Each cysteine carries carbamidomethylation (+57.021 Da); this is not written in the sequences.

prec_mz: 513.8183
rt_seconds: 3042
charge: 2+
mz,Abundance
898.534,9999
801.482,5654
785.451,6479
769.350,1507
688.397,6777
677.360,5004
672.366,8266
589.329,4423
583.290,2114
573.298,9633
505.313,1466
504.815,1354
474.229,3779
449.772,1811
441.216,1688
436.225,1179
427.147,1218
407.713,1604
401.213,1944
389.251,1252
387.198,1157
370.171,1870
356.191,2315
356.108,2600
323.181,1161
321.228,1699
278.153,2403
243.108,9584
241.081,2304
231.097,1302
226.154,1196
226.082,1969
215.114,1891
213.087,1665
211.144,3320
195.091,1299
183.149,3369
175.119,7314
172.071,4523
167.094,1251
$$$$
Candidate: KPLVAETLR
Chance of being right: 99%
Mods: none; Chemical formula: C46H83N13O13; Monoisotopic mass: 1025.6233 Da; Error: -1.2 ppm; Cleavages seen: 6 of 8; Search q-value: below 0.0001; From protein: YicC family protein (SPO1944, Q5LS26); Position in protein: 184-192; Species: Ruegeria pomeroyi; Residues the ladder does not order: A5-E6, T7-L8
Peak annotations:
175.119 y1
389.251 y3
589.329 y5
688.397 y6
801.482 y7
898.534 y8
449.772 y8 2+
226.154 b2
321.228 b3-H2O
211.144 b4-NH3 2+
504.815 p-H2O 2+
505.313 p-H2O 2+ M+1
Probable second peptide in the scan: NGALVVSPDR [z=2] - b2 172.071, b3 243.108, b4 356.191, y3 387.198, y4 474.229, y5 573.298, y6 672.366, y7 785.451

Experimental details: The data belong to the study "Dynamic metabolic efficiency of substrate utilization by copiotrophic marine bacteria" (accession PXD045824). Species in the dataset: Alteromonas macleodii and Ruegeria pomeroyi DSS-3. Conditions of this sample: strain: DSS-3; material: cells; medium: acetate. enzyme=trypsin. The experiment used Orbitrap Fusion as its mass spectrometer.